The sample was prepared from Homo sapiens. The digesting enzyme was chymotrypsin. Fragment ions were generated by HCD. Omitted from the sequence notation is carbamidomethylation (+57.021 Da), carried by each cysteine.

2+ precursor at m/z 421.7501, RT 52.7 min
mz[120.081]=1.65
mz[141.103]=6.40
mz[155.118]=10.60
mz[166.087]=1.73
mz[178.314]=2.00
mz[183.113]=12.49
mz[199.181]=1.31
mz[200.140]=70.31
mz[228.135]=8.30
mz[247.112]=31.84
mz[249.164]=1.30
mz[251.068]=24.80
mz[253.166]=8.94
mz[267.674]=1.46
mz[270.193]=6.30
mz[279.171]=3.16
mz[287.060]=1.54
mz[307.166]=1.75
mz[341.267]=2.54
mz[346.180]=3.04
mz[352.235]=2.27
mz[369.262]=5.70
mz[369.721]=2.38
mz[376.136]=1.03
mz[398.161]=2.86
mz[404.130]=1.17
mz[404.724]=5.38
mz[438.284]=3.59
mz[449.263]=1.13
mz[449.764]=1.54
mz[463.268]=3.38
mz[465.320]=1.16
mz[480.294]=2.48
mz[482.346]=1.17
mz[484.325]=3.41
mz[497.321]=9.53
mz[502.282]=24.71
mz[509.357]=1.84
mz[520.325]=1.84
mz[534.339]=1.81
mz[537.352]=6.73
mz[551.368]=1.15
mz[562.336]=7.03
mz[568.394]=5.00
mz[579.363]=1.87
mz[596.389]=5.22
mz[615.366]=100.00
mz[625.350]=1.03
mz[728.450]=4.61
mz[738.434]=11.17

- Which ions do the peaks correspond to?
  a2 = 200.140; b2 = 228.135; y2 = 247.112; b4++ = 249.164; IR internal = 270.193; y3 = 346.180; IRV internal = 369.262; b4-NH3 = 480.294; IIRV internal = 482.346; b4 = 497.321; y4 = 502.282; a5 = 568.394; b5-NH3 = 579.363; b5 = 596.389; y5 = 615.366; y6 = 728.450

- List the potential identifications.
  NIIRVPM, 99%

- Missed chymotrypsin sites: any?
  Zero missed sites.

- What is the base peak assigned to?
  That peak, m/z 615.366, is y5: the last 5 residues (IRVPM), charge 1+.

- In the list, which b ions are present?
  b2, b4 and b5.

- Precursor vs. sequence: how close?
  The error is +1.5 ppm, given a calculated m/z of 421.7495.